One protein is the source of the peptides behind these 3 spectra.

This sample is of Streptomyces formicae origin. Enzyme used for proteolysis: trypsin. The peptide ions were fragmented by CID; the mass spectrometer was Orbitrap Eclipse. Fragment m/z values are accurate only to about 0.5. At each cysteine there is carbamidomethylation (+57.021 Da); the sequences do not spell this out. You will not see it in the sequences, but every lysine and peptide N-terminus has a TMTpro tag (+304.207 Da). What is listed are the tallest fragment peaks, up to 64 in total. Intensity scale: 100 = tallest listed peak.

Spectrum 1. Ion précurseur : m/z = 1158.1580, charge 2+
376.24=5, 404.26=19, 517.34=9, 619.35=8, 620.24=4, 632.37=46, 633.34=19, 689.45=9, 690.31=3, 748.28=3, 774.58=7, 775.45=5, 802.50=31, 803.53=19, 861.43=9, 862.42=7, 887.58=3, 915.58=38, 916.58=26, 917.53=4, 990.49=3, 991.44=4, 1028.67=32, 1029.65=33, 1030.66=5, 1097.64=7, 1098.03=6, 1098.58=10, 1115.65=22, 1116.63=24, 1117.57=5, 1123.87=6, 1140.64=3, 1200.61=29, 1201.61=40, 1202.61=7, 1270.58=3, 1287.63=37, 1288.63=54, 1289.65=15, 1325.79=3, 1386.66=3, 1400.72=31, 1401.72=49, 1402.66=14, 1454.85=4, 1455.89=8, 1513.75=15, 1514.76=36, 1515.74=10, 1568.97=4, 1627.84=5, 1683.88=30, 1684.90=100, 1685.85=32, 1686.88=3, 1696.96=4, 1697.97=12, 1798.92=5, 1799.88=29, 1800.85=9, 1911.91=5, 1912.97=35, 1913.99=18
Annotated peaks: 619.35 is y5 | 748.28 is y6 | 861.43 is y7 | 990.49 is y8 | 1200.61 is y10 | 1287.63 is y11 | 1400.72 is y12 | 1513.75 is y13 | 1683.88 is y15 | 1798.92 is y16 | 1911.91 is y17 | 404.26 is b1 | 517.34 is b2 | 632.37 is b3 | 689.45 is b4 | 802.50 is b5 | 915.58 is b6 | 1028.67 is b7 | 1115.65 is b8 | 1325.79 is b10 | 1454.85 is b11 | 1696.96 is b13 | 1912.97 is b15 | 1270.58 is y11-NH3 | 1097.64 is b8-H2O | 376.24 is a1 | 774.58 is a5 | 887.58 is a6 | 620.24 is y5+i | 633.34 is b3+i | 690.31 is b4+i | 803.53 is b5+i | 916.58 is b6+i | 1913.99 is b15+i
Peptide: VIDGLILSPLELESEDLR (confident)

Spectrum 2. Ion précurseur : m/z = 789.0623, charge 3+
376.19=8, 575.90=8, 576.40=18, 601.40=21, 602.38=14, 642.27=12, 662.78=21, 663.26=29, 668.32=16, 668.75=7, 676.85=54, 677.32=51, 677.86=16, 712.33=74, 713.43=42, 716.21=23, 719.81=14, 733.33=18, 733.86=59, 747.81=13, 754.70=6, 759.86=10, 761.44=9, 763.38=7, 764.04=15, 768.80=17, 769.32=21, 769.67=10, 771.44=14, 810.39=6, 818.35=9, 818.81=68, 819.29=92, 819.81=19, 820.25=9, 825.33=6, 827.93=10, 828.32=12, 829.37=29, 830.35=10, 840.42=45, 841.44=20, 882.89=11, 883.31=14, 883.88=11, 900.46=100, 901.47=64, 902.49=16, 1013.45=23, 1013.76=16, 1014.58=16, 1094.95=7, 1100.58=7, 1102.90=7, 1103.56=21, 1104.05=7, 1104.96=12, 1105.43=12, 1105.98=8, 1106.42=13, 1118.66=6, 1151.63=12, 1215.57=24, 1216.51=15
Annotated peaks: 601.40 is y6 | 716.21 is y7 | 829.37 is y8 | 900.46 is y9 | 1013.45 is y10 | 575.90 is y11^2 | 763.38 is y14^2 | 712.33 is b3 | 840.42 is b4 | 1100.58 is b6 | 1215.57 is b7 | 676.85 is b8^2 | 733.33 is b9^2 | 769.32 is b10^2 | 825.33 is b11^2 | 882.89 is b12^2 | 759.86 is b10-H2O^2 | 713.43 is b3+i | 830.35 is y8+i | 841.44 is b4+i | 901.47 is y9+i | 1216.51 is b7+i
Peptide: EYDQPYDHIAIDNVAAAR (confident)

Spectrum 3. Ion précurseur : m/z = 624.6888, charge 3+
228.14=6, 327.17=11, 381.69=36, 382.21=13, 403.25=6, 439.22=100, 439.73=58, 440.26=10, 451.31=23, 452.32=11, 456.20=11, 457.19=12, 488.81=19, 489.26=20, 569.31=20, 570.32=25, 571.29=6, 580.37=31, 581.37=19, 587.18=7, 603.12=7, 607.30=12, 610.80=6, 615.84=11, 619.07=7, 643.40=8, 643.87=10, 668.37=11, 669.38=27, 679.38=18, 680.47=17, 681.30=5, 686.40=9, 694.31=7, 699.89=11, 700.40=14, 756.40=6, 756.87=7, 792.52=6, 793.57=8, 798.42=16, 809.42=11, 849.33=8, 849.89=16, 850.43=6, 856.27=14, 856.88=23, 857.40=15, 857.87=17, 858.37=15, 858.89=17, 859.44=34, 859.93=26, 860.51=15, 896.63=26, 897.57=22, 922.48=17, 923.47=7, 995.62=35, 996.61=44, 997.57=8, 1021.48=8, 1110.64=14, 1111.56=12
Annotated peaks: 587.18 is y5 | 686.40 is y6 | 896.63 is y8 | 995.62 is y9 | 1110.64 is y10 | 381.69 is b4^2 | 439.22 is b5^2 | 488.81 is b6^2 | 643.40 is b9^2 | 700.40 is b10^2 | 849.89 is b13^2 | 456.20 is y4-H2O | 457.19 is y4-NH3 | 569.31 is y5-H2O | 570.32 is y5-NH3 | 668.37 is y6-H2O | 859.44 is b5-H2O | 571.29 is y5-NH3+i | 1111.56 is y10+i
Peptide: GREDDVPLVLLGER (confident)

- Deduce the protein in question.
  Transcriptional regulator (KY5_7373c, A0A291QL18).

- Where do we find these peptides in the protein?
  VIDGLILSPLELESEDLR (116-133), GREDDVPLVLLGER (134-147), EYDQPYDHIAIDNVAAAR (148-165).

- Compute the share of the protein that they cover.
  A total of 50 of 337 residues (15%).